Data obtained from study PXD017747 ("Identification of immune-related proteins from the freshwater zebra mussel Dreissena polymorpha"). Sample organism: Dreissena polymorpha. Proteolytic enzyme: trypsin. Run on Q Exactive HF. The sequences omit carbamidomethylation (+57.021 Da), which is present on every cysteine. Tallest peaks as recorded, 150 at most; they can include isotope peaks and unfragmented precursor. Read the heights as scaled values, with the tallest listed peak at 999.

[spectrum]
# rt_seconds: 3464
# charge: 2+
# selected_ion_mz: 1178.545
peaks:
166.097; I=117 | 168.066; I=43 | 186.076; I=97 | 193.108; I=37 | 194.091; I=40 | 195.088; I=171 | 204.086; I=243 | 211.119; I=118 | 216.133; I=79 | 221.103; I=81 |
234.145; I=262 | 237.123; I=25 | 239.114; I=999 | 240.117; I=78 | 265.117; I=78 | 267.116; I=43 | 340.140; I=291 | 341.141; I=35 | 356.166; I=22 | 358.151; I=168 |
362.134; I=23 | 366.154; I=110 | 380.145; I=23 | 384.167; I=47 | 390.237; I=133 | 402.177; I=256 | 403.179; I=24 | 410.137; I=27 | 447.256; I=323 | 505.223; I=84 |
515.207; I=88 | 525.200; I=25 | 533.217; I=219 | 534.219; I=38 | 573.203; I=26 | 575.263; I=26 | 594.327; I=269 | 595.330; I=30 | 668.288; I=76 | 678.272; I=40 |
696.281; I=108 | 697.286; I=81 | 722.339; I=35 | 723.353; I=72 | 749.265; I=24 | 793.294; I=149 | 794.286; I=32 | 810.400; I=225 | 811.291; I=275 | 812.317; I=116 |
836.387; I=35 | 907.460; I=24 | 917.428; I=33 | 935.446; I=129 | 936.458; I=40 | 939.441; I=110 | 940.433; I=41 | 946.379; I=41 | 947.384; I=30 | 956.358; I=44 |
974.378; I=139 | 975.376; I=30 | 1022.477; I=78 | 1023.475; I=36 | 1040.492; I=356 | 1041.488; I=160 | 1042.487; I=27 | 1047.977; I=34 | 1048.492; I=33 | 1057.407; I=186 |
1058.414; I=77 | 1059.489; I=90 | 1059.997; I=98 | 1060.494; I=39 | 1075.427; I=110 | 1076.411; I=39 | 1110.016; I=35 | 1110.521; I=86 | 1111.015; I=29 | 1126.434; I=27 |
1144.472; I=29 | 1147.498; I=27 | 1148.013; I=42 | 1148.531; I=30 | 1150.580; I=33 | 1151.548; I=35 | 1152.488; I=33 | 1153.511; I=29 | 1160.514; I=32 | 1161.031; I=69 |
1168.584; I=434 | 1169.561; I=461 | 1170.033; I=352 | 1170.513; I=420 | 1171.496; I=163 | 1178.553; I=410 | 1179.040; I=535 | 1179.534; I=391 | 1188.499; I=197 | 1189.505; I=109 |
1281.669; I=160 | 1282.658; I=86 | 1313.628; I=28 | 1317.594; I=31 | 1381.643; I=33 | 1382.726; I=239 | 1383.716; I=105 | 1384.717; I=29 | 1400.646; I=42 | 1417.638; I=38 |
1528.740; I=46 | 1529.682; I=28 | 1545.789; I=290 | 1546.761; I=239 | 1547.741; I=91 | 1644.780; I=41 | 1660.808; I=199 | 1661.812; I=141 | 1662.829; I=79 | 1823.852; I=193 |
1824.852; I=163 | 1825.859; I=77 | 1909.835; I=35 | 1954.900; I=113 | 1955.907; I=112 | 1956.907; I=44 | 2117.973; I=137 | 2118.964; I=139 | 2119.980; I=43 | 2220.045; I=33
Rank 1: HTYMYDYTIKTESEFGGVSK [very high]
Formula: C106H154N24O35S; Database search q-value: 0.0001; Protein: Vitellogenin domain-containing protein (DPMN_192633, A0A9D4BFA6); Species: Dreissena polymorpha; Stretches of unproven order: S13-E14, G17-V18, S19-K20
Fragment ions: b2 = 239.114, y11 = 1168.584, y10 = 1040.492, precursor-NH3²⁺ = 1170.033, y5 = 447.256, y14 = 1545.789, y6 = 594.327, y2 = 234.145, b3 = 402.177, y13 = 1382.726, y8 = 810.400, b4 = 533.217, y15 = 1660.808, b9 = 1188.499, y16 = 1823.852, b8-H2O = 1057.407, y16+i = 1824.852, y12 = 1281.669, y10+i = 1041.488, b6-H2O = 793.294, y15+i = 1661.812, b7 = 974.378, y18+i = 2118.964, y18 = 2117.973, y4 = 390.237, a2 = 211.119, y17 = 1954.900, y17+i = 1955.907, b8 = 1075.427, y9 = 939.441, b9+i = 1189.505, b5 = 696.281, y18²⁺+i = 1059.997, y18²⁺ = 1059.489, b4-H2O = 515.207, y19²⁺+i = 1110.521, a4 = 505.223, b2-H2O = 221.103, b5+i = 697.286, y2-H2O = 216.133, internal TY = 265.117, y10-H2O = 1022.477, b2+i = 240.117, y16+2i = 1825.859, b8-H2O+i = 1058.414, a5 = 668.288, b3-H2O = 384.167, y14-NH3 = 1528.740, b7-H2O = 956.358, y17+2i = 1956.907, y18+2i = 2119.980, a7 = 946.379, b5-H2O = 678.272, y18²⁺+2i = 1060.494, b11 = 1417.638, b4+i = 534.219, y10-H2O+i = 1023.475, y19²⁺ = 1110.016, y11-NH3 = 1151.548, b15 = 1909.835, y11-H2O = 1150.580, a9 = 1160.514, a7+i = 947.384, y6+i = 595.330, b7+i = 975.376, y19²⁺+2i = 1111.015, y10+2i = 1042.487, internal MYD = 410.137, internal YMYD = 573.203, internal TY-CO = 237.123, b3+i = 403.179, internal DYT-H2O = 362.134, internal DYT = 380.145